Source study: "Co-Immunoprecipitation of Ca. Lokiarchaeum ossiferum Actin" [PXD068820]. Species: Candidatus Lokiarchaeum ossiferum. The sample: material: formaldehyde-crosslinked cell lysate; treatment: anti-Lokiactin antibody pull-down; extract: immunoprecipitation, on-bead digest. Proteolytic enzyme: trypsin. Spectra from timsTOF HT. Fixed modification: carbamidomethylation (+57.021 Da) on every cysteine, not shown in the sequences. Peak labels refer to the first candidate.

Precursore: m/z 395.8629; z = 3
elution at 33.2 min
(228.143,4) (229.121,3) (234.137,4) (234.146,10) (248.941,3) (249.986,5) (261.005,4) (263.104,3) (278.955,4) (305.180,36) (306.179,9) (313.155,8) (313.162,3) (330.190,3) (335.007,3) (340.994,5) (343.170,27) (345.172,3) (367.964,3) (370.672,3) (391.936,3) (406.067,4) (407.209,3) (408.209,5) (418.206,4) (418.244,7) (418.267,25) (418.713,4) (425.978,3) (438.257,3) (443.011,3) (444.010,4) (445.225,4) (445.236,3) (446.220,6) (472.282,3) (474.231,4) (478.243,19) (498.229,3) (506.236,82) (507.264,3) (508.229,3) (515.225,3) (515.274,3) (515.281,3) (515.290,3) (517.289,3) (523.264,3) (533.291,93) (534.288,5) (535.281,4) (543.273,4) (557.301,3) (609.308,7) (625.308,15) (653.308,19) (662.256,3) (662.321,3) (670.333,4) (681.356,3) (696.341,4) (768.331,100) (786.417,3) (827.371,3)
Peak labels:
| m/z | ion |
|---|---|
| 234.146 | y2 +SK |
| 305.180 | y3 +A |
| 418.267 | y4 +I |
| 533.291 | y5 +D |
| 228.143 | b2 +AR |
| 343.170 | b3 +D |
| 506.236 | b4 +Y |
| 653.308 | b5 +F |
| 768.331 | b6 +D |
| 515.281 | y5-H2O |
| 478.243 | a4 |
| 625.308 | a5 |
| 263.104 | FD internal |
Hits: {"ARDYFDIASK": "90%"}
Mods: none; Chemical formula: C53H80N14O17; Theoretical neutral mass: 1184.5826 Da; Matched intensity: 69%; Backbone bonds with an ion: 7 of 9; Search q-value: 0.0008; Protein's organism: Candidatus Lokiarchaeum; Residues the ladder does not order: A1-R2, S9-K10